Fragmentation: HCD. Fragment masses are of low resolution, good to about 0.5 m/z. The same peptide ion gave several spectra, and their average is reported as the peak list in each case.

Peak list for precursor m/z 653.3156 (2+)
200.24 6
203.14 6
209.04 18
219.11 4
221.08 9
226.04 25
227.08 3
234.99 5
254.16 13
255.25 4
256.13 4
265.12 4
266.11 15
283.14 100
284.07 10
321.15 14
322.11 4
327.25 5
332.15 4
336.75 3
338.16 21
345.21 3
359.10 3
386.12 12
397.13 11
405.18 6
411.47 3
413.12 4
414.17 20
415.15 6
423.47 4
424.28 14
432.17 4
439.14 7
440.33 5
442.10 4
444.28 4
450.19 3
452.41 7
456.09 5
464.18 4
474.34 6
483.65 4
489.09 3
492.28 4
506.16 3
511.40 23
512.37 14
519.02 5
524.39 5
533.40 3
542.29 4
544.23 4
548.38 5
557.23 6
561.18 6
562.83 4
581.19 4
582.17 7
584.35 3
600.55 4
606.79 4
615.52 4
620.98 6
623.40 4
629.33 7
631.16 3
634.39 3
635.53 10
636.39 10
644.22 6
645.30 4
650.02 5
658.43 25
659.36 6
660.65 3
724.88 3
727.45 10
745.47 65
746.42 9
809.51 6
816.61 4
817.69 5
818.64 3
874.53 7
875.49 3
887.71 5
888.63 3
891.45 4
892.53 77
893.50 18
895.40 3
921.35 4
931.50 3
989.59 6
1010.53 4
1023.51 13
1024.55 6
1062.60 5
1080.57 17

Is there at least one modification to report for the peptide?
Yes: cyclisation to pyroglutamate on Q1 and a heavy SILAC label on L10.

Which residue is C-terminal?
It is lysine (K).

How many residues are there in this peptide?
It has 12 residues.

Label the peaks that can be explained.
424.28 [y4], 511.40 [y5], 658.43 [y6], 745.47 [y7], 892.53 [y8], 1023.51 [y9], 1080.57 [y10], 226.04 [b2], 283.14 [b3], 414.17 [b4], 561.18 [b5], 727.45 [y7-H2O], 874.53 [y8-H2O], 1062.60 [y10-H2O], 209.04 [b2-NH3], 265.12 [b3-H2O], 266.11 [b3-NH3], 397.13 [b4-NH3], 544.23 [b5-NH3], 921.35 [b9-H2O], 386.12 [a4], 415.15 [b4 M+1], 659.36 [y6 M+1], 746.42 [y7 M+1], 893.50 [y8 M+1], 1024.55 [y9 M+1]

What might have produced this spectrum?
Q[-17.0265]NGMFSFSGL[+6.0201]TK
Confidence: firm
Alternative assignments: nothing close

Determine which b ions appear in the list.
b2, b3, b4 and b5.